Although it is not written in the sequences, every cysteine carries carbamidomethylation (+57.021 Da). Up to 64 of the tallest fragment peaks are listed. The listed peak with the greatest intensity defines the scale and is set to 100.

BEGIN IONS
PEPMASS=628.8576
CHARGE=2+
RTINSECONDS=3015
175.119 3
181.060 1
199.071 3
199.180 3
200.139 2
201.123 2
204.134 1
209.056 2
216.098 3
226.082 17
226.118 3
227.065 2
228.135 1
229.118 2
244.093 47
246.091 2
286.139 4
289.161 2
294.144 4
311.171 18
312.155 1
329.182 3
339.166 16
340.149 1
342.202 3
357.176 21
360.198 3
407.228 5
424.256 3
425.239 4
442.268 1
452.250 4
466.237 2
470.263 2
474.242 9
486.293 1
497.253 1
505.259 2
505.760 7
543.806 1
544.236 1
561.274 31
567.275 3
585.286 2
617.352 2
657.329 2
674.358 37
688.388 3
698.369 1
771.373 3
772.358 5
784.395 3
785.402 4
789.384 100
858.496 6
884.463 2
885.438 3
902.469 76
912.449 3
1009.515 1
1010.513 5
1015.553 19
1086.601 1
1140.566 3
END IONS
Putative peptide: VADIGLAAWGRK (prob. 0.90)
Molecular formula: C57H93N17O15
Error: -2.4 ppm
Share of listed intensity explained: 3%
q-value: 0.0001
Measured neutral mass: 1255.701 Da
Matched peaks: 286.139 b3 | 486.293 y9(2+) | 543.806 y10(2+) | 617.352 y5 | 688.388 y6 | 858.496 y8 | 1086.601 y10
Probable co-eluting peptide: ENIIDLSNANR/2 at m/z 629.82, with 175.119 y1 | 244.093 b2 | 289.161 y2 | 357.176 b3 | 360.198 y3 | 470.263 b4 | 474.242 y4 | 561.274 y5 | 585.286 b5 | 674.358 y6 | 698.369 b6 | 785.402 b7 | 789.384 y7 | 902.469 y8 | 1015.553 y9

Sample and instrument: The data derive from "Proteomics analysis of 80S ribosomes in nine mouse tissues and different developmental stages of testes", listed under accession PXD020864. The sample material stems from Mus musculus. Conditions of this sample: material: liver; time: adult; extract: 80S ribosome (monosome) proteins. Proteins were digested with trypsin. Setup: Orbitrap Fusion Lumos, HCD.